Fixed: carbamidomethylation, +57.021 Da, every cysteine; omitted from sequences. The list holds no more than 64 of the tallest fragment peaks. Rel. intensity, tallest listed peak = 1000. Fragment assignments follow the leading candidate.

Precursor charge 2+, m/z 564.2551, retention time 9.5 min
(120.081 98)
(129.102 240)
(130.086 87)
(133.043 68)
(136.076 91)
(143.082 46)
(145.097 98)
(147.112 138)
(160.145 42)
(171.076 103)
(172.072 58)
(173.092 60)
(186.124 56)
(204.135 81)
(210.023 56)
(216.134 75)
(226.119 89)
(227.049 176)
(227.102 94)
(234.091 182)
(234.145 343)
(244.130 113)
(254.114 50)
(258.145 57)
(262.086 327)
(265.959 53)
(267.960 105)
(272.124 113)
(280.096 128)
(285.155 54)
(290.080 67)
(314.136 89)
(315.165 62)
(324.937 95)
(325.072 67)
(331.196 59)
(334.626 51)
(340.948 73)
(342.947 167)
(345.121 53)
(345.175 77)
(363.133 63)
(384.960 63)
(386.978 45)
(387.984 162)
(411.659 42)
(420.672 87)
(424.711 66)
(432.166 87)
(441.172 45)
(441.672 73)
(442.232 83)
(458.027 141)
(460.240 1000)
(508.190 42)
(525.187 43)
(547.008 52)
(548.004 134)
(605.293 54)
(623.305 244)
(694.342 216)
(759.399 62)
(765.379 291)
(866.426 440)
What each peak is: {"129.102": "y1-H2O", "130.086": "y1-NH3", "133.043": "C(cam) immonium", "136.076": "Y immonium", "143.082": "internal-AA", "145.097": "internal-TA-CO", "147.112": "y1", "173.092": "internal-TA", "216.134": "y2-H2O", "226.119": "internal-TAA-H2O", "227.102": "internal-PE", "234.091": "a2", "234.145": "y2", "244.130": "internal-TAA", "262.086": "b2", "314.136": "internal-PES", "345.121": "b3-H2O", "345.175": "y3-H2O", "363.133": "b3", "424.711": "y8-H2O++", "442.232": "y4-H2O", "460.240": "y4", "605.293": "y5-H2O", "623.305": "y5", "694.342": "y6", "765.379": "y7", "866.426": "y8"}
Best match: TCTAAYPESK
Match confidence: 0.99
Alternatives: none found
Chemical formula: C47H74N12O18S
Calculated monoisotopic mass: 1126.4965 Da
Error: -0.7 ppm
Intensity explained: 62%
Bonds covered: 7 of 9
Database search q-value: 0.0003
From protein: Immunoglobulin heavy constant alpha 1 (IGHA1, P01876)
Residues: 203-212
Observed mass: 1126.496 Da
Cleavage: one end was not made by the enzyme
Residues whose order the peaks leave open: T1-C2, P7-E8

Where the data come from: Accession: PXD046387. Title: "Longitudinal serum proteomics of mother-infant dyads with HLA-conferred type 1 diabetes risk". Material from Homo sapiens was analysed. Sample details: material: serum; clinical group: HLA-conferred type 1 diabetes risk; time: time of delivery. Enzyme used for proteolysis: trypsin. Instrument = Q Exactive HF; fragmentation = HCD.